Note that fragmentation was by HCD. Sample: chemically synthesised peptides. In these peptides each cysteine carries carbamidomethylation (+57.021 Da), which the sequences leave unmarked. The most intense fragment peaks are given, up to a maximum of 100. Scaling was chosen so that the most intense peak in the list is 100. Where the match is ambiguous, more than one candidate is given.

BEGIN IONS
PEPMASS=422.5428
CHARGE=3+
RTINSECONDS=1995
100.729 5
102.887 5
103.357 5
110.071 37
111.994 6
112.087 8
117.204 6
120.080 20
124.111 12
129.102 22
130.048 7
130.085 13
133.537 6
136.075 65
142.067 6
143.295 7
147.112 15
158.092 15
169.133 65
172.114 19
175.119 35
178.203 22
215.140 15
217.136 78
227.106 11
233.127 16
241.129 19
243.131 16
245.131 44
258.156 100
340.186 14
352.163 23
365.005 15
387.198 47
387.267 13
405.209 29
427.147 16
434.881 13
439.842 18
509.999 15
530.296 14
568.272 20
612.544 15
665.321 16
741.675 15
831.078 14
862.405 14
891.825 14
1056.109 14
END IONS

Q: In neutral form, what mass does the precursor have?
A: From (m/z − 1.00728) × 3 we get 1264.607 Da.

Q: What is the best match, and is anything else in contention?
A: LMIENPYETR
Confidence: confident
Also possible: none close

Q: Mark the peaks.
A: 175.119 [y1], 405.209 [y3], 568.272 [y4], 665.321 [y5], 245.131 [b2], 158.092 [y1-NH3], 258.156 [y2-H2O], 387.198 [y3-H2O], 217.136 [a2], 215.140 [int(IE-CO)], 243.131 [int(IE)], 112.087 [imm R-NH3], 136.075 [imm Y]

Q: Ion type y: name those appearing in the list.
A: y1, y3, y4 and y5.

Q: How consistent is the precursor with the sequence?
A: m/z (calc) = 422.5447; error = -4.4 ppm.

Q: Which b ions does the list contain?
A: b2.